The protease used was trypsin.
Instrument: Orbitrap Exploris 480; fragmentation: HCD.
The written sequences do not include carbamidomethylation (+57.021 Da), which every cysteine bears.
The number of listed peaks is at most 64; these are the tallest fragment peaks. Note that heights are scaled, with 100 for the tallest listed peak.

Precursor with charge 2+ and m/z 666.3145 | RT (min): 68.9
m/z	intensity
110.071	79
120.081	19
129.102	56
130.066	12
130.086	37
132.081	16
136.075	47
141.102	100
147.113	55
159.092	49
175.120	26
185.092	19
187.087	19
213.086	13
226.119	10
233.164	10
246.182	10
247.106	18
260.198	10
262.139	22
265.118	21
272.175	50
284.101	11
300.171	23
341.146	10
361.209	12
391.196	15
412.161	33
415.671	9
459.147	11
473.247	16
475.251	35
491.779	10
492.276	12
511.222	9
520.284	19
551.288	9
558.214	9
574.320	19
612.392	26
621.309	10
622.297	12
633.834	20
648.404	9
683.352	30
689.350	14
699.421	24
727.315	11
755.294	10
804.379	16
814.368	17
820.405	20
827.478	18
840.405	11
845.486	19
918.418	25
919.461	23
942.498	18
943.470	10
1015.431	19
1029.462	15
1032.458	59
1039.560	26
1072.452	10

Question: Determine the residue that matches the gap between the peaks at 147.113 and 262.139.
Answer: The gap amounts to 115.026; the matching residue is aspartate (D) at residue mass 115.027.

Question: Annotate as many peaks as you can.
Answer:
m/z 147.11: y1
m/z 262.14: y2
m/z 361.21: y3
m/z 475.25: y4
m/z 574.32: y5
m/z 689.35: y6
m/z 804.38: y7
m/z 918.42: y8
m/z 1032.46: y9
m/z 300.17: b2
m/z 129.10: y1-H2O
m/z 130.09: y1-NH3
m/z 1015.43: y9-NH3
m/z 272.18: a2
m/z 459.15: internal NNDD
m/z 159.09: immonium W

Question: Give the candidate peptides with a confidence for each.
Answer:
1) IWNNDDVNVDK (0.99)

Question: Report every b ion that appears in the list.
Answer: b2.

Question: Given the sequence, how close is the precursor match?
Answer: Taking 666.3149 as the calculated m/z, the error equals -0.7 ppm.

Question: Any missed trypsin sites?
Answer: None present.

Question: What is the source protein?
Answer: Nucleolar protein 11 (Nol11, Q8BJW5), residues 89 to 99.